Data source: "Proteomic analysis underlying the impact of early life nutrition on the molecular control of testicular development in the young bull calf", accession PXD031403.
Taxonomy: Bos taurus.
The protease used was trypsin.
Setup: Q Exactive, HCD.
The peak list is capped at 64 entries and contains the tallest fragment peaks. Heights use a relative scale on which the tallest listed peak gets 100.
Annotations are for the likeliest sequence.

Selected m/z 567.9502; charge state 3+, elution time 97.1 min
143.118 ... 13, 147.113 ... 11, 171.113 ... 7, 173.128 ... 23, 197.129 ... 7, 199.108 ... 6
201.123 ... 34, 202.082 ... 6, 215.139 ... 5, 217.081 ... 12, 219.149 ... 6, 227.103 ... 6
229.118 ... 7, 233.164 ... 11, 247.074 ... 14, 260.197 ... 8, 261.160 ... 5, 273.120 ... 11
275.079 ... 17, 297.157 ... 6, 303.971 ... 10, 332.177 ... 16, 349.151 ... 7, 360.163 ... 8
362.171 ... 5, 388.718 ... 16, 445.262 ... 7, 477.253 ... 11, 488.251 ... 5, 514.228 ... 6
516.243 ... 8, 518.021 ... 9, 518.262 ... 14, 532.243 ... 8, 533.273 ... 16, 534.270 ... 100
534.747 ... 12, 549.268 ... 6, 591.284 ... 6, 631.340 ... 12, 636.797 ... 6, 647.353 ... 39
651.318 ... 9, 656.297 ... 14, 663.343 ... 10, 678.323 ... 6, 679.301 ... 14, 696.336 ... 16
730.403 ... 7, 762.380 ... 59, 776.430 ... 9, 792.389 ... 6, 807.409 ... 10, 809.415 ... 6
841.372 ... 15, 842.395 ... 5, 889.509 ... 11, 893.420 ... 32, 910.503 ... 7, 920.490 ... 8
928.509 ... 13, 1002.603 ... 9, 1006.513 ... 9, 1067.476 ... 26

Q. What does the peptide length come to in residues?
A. 15 residues in total.

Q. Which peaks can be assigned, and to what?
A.
147.113 y1 +K
260.197 y2 +I
477.253 y4 +GC(+57.02)
534.270 y5 +G
647.353 y6 +L
762.380 y7 +D
893.420 y8 +M
1006.513 y9 +L
261.160 b2 +LF
533.273 b5 +SNA
696.336 b6 +Y
809.415 b7 +L
516.243 b5-NH3
678.323 b6-H2O
679.301 b6-NH3
792.389 b7-NH3
233.164 a2
143.118 internal LG-CO
171.113 internal LG
201.123 internal DL-CO
202.082 internal SN
229.118 internal DL
247.074 internal MD
273.120 internal SNA
275.079 internal GGC(+57.02)
349.151 internal FSN

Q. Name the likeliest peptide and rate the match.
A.
1) LFSNAYLMDLGGC(+57.02)IK, very strong, 99%

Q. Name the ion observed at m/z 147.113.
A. m/z 147.113 is labelled y1, which refers to the last residue (K), charge 1+.